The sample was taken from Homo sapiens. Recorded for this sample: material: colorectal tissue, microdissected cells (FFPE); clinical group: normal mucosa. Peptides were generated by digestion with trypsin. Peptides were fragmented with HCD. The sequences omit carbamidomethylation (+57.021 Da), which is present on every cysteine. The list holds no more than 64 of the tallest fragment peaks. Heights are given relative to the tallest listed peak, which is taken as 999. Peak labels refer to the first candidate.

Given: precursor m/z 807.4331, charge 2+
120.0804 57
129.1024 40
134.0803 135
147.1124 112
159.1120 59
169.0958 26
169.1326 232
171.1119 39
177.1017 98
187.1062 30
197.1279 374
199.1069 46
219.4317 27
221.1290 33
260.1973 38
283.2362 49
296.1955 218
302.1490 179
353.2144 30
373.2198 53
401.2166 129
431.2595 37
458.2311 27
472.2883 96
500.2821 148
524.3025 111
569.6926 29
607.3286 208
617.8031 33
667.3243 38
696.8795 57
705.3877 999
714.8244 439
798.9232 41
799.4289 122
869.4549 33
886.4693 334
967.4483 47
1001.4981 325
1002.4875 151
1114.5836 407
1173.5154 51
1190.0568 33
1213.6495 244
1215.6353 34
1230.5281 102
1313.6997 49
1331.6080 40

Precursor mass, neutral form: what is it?
Mass (neutral) 1612.852 Da, computed as (m/z − 1.00728) × 2.

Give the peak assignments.
120.0804 is immonium F, 129.1024 is y1-H2O, 147.1124 is y1, 169.1326 is int(PV-CO), 177.1017 is a2, 197.1279 is int(PV), 260.1973 is y2, 296.1955 is int(PVV), 302.1490 is b3, 373.2198 is a4, 401.2166 is b4, 431.2595 is y4, 472.2883 is a5, 500.2821 is b5, 524.3025 is int(PVVLD), 607.3286 is y11(2+), 696.8795 is y13-NH3(2+), 705.3877 is y13(2+), 798.9232 is p-NH3(2+), 886.4693 is y8, 1001.4981 is y9, 1114.5836 is y10, 1213.6495 is y11

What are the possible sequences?
GFPVVLDSPRDGNLK (prob. 99%)

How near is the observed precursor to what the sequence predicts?
With a calculated m/z of 807.4359, the error comes to -3.5 ppm.

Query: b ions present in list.
b3, b4 and b5.

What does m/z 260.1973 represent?
The peak at m/z 260.1973 belongs to y2, i.e. the last 2 residues (LK), charge 1+.